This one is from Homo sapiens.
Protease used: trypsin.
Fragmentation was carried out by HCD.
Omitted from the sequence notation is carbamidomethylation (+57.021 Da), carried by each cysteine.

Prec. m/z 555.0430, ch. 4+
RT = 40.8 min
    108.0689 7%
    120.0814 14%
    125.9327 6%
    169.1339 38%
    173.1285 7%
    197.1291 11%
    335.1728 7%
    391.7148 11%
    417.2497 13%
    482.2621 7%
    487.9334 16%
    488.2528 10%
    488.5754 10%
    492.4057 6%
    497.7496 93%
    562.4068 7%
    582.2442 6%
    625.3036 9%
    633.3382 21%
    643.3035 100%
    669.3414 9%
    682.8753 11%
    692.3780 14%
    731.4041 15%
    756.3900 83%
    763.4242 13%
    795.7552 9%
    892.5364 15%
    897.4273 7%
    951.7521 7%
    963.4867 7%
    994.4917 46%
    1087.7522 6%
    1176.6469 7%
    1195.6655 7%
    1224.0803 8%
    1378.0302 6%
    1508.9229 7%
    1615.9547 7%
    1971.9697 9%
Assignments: y3 +IER at 417.2497, y5 +HD at 669.3414, y5++ at 335.1728, y6++ +L at 391.7148, y7 +D at 897.4273, y8 +P at 994.4917, y8++ at 497.7496, y11++ +ASL at 633.3382, y12++ +V at 682.8753, y13++ +P at 731.4041, y13+++ at 487.9334, b5 at 643.3035, b6 +I at 756.3900, b5-H2O at 625.3036, internal-PV-CO at 169.1339, internal-PV at 197.1291
Peptide candidates:
  (+42.01)-SRLEDIPVASLPDLHDIER (prob. 99%)
Monoisotopic mass: 2216.1437 Da; Share of listed intensity explained: 71%; Bonds covered: 9 of 18; From protein: Thyroglobulin (TG, P01266); Position in protein: 1370-1388; Measured neutral mass: 2216.143 Da; Order not shown by the fragments: S1-D5, A9-L11, H15-D16, I17-R19